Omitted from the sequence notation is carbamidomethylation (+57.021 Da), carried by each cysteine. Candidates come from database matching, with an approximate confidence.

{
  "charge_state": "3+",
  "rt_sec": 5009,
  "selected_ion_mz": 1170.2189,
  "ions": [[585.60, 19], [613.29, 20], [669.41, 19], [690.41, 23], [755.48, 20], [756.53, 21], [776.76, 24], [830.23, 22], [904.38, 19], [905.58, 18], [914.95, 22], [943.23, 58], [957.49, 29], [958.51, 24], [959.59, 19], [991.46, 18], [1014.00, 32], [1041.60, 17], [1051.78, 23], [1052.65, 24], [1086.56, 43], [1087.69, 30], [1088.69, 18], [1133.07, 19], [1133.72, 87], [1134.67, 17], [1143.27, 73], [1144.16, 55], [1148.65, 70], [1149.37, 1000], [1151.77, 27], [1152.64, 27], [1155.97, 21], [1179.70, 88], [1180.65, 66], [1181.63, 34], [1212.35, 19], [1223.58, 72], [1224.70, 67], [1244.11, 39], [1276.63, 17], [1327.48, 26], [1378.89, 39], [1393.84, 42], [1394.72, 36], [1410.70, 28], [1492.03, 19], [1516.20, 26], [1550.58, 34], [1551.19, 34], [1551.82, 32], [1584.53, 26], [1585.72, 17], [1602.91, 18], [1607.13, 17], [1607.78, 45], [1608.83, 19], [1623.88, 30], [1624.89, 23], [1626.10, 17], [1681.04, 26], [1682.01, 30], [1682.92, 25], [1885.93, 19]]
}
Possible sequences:
  FRCPETLFQPSFIGM(ox)ESAGIHETTYNSIMK isolated at M+1 | 0.40
  FRCPETLFQ(deam)PSFIGM(ox)ESAGIHETTYNSIMK | 0.25
  FRCPETLFQPSFIGM(ox)ESAGIHETTYN(deam)SIMK | 0.15
Interpreted peaks (first sequence): {"b5": 690.41, "y6": 755.48, "y17(2+)": 943.23, "y8": 957.49, "b20-H2O(2+)": 1133.72, "b20(2+)": 1143.27, "b9": 1179.70, "b9 iso1": 1180.65, "y10": 1223.58, "y10 iso1": 1224.70, "y12": 1393.84, "y12 iso1": 1394.72, "b13": 1623.88, "b13 iso1": 1624.89}

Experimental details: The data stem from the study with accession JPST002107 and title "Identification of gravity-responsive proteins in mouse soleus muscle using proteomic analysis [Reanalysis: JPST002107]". Species: Mus musculus. The protease used was trypsin. Which instrument and fragmentation? LTQ Orbitrap Elite and CID. Fragment m/z values are accurate only to about 0.5.